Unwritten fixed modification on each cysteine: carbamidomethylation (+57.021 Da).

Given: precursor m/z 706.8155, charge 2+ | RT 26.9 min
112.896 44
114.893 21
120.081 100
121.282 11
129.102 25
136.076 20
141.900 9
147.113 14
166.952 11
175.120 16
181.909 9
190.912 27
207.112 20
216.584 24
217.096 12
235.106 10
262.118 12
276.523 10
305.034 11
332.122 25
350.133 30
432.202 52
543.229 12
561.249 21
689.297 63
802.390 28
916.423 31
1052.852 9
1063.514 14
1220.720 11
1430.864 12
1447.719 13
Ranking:
  FSDFNIQEPCR (near certain, 99%)
Formula: C61H89N17O20S
Theoretical neutral mass: 1411.6190 Da
Mass error: -1.8 ppm
Explained intensity: 61%
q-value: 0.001
Species: Anncaliia algerae
Precursor neutral mass: 1411.616 Da
Residues the ladder does not order: F1-S2, P9-C10
Annotation: 175.120 (y1), 432.202 (y3), 561.249 (y4), 689.297 (y5), 802.390 (y6), 916.423 (y7), 1063.514 (y8), 235.106 (b2), 350.133 (b3), 543.229 (y4-H2O), 217.096 (b2-H2O), 332.122 (b3-H2O), 207.112 (a2), 262.118 (int(FN)), 120.081 (imm(F))

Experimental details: Sample species: Anncaliia algerae. Recorded for this sample: material: purified polar tubes from germinated spores; extract: 2.5% SDS extract. Peptides were generated by digestion with trypsin. The instrument in this experiment was Q Exactive HF; ions were fragmented by HCD.